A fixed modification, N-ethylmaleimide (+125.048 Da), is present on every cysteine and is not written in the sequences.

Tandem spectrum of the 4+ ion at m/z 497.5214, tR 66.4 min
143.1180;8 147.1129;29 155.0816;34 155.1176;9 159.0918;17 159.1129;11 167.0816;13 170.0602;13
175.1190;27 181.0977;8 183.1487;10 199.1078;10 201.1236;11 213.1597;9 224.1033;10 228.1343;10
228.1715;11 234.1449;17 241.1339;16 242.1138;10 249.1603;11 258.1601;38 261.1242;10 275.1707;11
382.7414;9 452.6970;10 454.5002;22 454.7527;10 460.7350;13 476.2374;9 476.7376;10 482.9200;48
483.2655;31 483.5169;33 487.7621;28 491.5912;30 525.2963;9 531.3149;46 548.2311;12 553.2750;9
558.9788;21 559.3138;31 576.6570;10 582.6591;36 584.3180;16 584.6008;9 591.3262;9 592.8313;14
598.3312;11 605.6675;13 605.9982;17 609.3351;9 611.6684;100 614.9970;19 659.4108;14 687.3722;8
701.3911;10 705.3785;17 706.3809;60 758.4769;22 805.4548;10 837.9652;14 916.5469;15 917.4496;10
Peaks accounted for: y1 +K 147.1129, y2 +S 234.1449, y5 +PTV 531.3149, y6 +K 659.4108, y7 +V 758.4769, y9 +SA 916.5469, y15^3 525.2963, y16^2 +T 837.9652, y16^3 558.9788, y17^3 +A 582.6591, y18^3 +S 611.6684, y19^4 +P 483.2655, b2 +GP 155.0816, b3 +S 242.1138, b3-18 224.1033, b10-18^2 476.7376, y19^4 iso1 483.5169, y16^3 iso1 559.3138
Candidate: GPSATTRPAMTSAVKPTVSK, 0.99
Mods: none
Molecular formula: C84H147N25O28S
Monoisotopic mass: 1986.0568 Da
Mass error: -0.2 ppm
Backbone bonds with an ion: 11 of 19
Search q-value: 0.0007
Order not fixed by the main ion series: T6-T11, S12-A13, P16-V18

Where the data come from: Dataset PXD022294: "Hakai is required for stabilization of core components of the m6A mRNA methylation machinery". Organism(s): Drosophila melanogaster. Experimental condition: strain: S2R+; material: cells; genotype: control knockdown (lacZ dsRNA). The enzyme used for digestion was trypsin. Fragmentation: HCD; instrument: Q Exactive Plus.